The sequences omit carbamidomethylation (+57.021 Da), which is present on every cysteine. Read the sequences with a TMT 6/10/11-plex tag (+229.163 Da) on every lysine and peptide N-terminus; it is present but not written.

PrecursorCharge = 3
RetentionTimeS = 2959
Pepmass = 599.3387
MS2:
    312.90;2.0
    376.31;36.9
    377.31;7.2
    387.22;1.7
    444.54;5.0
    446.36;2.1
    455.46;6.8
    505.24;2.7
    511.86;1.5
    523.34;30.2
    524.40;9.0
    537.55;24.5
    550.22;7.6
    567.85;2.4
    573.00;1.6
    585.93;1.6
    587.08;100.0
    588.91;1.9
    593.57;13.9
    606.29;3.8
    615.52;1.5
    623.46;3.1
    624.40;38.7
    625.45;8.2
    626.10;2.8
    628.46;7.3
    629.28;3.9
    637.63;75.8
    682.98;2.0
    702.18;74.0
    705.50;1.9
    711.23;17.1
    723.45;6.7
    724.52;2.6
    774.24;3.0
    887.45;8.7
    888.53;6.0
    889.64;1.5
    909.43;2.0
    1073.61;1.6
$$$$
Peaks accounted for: 312.90 (y3(2+)); 376.31 (y1); 444.54 (b5(2+)); 446.36 (y5-H2O(2+)); 455.46 (y5(2+)); 537.55 (b6(2+)); 587.08 (b7(2+)); 593.57 (precursor-H2O(3+)); 606.29 (y3-H2O); 624.40 (y3); 625.45 (y3 M+1); 711.23 (b9(2+)); 723.45 (y4); 724.52 (y4 M+1); 887.45 (b5); 888.53 (b5 M+1); 909.43 (y5); 1073.61 (b6)
First choice: M[Oxidation]FLHLWVM[Oxidation]TK
Probability: 0.95
Other possibilities: none in contention
Mods: oxidation on M1 and oxidation on M8
Calculated monoisotopic mass: 1794.9931 Da
Precursor error: +0.7 ppm
Bond coverage: 4 of 9
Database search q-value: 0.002
Species: Homo sapiens
Observed mass: 1794.994 Da
Stretches of unproven order: M1-L5, M8-T9

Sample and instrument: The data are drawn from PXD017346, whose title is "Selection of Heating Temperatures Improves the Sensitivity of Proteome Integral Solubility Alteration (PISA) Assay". The analysed material came from Homo sapiens. Recorded for this sample: material: cell line lysate. Proteins were subjected to digestion with trypsin. Fragmentation was carried out by CID, with Orbitrap Fusion as the instrument. The fragment scans are low resolution (about ±0.5 m/z).